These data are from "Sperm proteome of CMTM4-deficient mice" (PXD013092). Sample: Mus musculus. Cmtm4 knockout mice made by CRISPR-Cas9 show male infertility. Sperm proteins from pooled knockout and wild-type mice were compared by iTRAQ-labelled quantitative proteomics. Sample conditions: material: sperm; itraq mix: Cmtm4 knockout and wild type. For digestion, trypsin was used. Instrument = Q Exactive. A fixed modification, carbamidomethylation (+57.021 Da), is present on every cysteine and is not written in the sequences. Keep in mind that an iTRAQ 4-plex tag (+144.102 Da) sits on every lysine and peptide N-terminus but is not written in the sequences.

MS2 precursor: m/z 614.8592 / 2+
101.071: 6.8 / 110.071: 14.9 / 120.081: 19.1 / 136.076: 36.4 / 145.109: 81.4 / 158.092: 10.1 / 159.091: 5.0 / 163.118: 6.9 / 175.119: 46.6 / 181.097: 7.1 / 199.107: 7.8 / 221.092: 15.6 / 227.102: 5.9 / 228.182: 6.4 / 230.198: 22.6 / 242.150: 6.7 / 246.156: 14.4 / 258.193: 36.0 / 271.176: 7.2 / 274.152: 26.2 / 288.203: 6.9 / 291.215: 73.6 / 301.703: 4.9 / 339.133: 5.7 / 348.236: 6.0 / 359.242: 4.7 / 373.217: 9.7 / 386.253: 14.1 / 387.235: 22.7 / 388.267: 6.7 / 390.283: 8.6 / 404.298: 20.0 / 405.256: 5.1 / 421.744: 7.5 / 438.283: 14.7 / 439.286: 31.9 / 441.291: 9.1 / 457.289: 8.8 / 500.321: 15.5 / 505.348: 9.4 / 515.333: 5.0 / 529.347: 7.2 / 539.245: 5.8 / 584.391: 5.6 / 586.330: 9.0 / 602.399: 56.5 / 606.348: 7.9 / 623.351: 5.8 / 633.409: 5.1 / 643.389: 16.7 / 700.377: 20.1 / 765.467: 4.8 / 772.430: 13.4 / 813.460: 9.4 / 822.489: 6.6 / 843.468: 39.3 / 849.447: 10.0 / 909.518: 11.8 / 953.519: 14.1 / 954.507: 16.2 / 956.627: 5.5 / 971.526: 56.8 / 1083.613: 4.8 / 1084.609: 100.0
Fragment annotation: 101.071 (Q immonium), 145.109 (cleaved tag), 158.092 (y1-17), 175.119 (y1), 230.198 (a1), 258.193 (b1), 271.176 (y2-17), 288.203 (y2), 386.253 (b2), 457.289 (b3), 529.347 (y4), 586.330 (b4), 606.348 (precursor-17^2), 643.389 (y5), 700.377 (b5), 772.430 (y6), 813.460 (b6), 843.468 (y7), 953.519 (y8-18), 954.507 (y8-17), 971.526 (y8)
Proposed peptides:
  LQAENLQLR	0.99
PTMs: only the fixed ones; Matched intensity: 41%; Cleavages seen: 8 of 8; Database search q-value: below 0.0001; Source protein: ARF GTPase-activating protein GIT1 (Git1, Q68FF6); Protein's organism: Mus musculus; Order not fixed by the main ion series: none